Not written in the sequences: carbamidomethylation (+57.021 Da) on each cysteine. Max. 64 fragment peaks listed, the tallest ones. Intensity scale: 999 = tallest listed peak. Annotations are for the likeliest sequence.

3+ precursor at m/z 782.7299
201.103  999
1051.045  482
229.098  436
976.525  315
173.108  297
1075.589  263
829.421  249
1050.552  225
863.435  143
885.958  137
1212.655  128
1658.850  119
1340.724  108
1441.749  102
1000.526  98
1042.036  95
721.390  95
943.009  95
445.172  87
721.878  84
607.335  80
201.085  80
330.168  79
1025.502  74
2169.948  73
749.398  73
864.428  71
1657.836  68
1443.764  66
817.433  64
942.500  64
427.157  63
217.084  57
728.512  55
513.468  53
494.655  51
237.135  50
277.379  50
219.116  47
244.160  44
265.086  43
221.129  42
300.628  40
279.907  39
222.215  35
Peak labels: 217.084 = internal-TD | 219.116 = a2 | 229.098 = b2-H2O | 237.135 = internal-HV | 330.168 = internal-TDL | 445.172 = b4-H2O | 721.390 = y13++ | 749.398 = y6 | 829.421 = y15++ | 863.435 = y7 | 885.958 = y16++ | 942.500 = y17++ | 943.009 = y17++ isotope | 976.525 = y8 | 1042.036 = y19-NH3++ | 1050.552 = y19++ | 1051.045 = y19++ isotope | 1075.589 = y9 | 1212.655 = y10 | 1340.724 = y12 | 1441.749 = y13 | 1657.836 = y15 | 1658.850 = y15 isotope
Assignment: [+42.0106]-GFTDLLSETGAHVLNSWLSTR
Est. probability: 99%
Alternative assignments: none
Error: +1.1 ppm; Bonds covered: 11 of 20; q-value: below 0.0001; Protein: Elongation factor 1-beta (FUG_LOCUS257877, A0A2H3FTD3); Organism: Gibberella zeae; Residues whose order the peaks leave open: G1-F2, T3-D4, S7-E8, G10-A11, S16-R21

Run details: The sample under study is from Fusarium graminearum. Sample details: extract: stress granule-enriched fraction. Proteolysis: trypsin. Acquisition was done on Q Exactive.